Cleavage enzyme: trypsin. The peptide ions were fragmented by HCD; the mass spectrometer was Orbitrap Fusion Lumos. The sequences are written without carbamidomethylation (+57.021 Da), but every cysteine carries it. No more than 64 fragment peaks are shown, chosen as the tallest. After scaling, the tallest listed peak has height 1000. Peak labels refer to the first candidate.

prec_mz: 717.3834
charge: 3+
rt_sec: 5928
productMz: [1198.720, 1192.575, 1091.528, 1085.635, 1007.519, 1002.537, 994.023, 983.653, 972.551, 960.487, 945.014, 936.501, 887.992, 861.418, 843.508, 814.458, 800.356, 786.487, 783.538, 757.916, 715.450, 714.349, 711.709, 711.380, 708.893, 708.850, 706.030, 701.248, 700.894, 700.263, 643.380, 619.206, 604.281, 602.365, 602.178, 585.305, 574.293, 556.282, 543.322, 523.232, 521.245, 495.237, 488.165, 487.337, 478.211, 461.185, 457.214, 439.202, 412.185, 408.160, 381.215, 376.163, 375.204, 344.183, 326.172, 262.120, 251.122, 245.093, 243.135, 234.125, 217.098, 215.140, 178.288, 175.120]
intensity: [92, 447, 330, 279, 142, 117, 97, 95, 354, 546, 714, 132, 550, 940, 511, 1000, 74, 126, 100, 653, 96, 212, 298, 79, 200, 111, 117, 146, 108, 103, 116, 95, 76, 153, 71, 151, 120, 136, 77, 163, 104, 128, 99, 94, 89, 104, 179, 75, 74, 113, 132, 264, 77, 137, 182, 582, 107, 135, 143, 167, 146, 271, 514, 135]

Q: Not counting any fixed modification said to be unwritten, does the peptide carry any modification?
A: No.

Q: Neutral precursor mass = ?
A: The value is 2149.128 Da, the product of (m/z − 1.00728) and 3.

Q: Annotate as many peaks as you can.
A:
- 175.120: y1 +R
- 487.337: y4 +ALK
- 602.365: y5 +D
- 715.450: y6 +I
- 786.487: y7 +A
- 843.508: y8 +G
- 972.551: y9 +E
- 1085.635: y10 +L
- 543.322: y10++
- 1198.720: y11 +L
- 643.380: y12++ +S
- 700.894: y13++ +D
- 757.916: y14++ +N
- 814.458: y15++ +I
- 887.992: y16++ +F
- 945.014: y17++ +N
- 262.120: b2 +FN
- 376.163: b3 +N
- 523.232: b4 +F
- 936.501: y17-NH3++
- 245.093: b2-NH3
- 234.125: a2
- 495.237: a4
- 711.380: prec-H2O+++
- 711.709: prec-NH3+++
- 215.140: int LE-CO
- 243.135: int LE
- 375.204: int NFI

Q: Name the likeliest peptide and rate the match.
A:
1. FNNFINDSLLEGAIDALKR - confident, 99%

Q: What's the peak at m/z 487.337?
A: mz=487.337; ion=y4; description=the last 4 residues (ALKR), charge 1+